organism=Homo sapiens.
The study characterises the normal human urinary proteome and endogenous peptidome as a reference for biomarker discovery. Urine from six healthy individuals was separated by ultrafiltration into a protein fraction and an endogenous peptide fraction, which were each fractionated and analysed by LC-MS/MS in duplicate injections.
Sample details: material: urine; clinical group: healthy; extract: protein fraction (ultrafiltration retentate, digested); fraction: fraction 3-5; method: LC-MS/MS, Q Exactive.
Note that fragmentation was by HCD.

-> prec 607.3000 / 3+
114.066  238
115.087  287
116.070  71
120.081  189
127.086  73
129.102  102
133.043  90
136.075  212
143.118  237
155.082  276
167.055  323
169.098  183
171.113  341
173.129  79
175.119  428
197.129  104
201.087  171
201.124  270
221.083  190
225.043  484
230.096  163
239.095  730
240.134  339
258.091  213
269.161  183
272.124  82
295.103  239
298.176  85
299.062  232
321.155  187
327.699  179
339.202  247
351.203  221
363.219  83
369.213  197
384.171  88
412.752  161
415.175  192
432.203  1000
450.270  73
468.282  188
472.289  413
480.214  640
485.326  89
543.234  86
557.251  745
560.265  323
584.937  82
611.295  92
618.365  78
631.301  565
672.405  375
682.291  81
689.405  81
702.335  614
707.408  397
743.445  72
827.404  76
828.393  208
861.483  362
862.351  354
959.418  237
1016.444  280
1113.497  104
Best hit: VPAAPLSAPGPC[Carbamidomethyl]AAQPC[Carbamidomethyl]R [fairly confident]
Precursor error: -4.8 ppm
Matched intensity: 55%
Backbone bonds with an ion: 10 of 17
From protein: Delta and Notch-like epidermal growth factor-related receptor (DNER, Q8NFT8)
Precursor neutral mass: 1818.878 Da
Fragment ions: 127.086 -> internal PG-CO, 133.043 -> Imm-C(cam), 155.082 -> internal PG, 169.098 -> internal PA, 173.129 -> internal LS-CO, 175.119 -> y1, 197.129 -> b2, 201.124 -> internal LS, 230.096 -> internal PC[Carbamidomethyl]-CO, 240.134 -> internal PAA, 258.091 -> internal PC[Carbamidomethyl], 272.124 -> y4-NH3²⁺, 298.176 -> internal PLS, 339.202 -> b4, 369.213 -> internal APLS, 415.175 -> y3-NH3, 432.203 -> y3, 450.270 -> internal PAAPL, 480.214 -> y8²⁺, 543.234 -> y4-NH3, 557.251 -> y10²⁺, 560.265 -> y4, 618.365 -> b7-H2O, 631.301 -> y5, 689.405 -> b8-H2O, 702.335 -> y6, 707.408 -> b8, 861.483 -> b10, 959.418 -> y8, 1016.444 -> y9, 1113.497 -> y10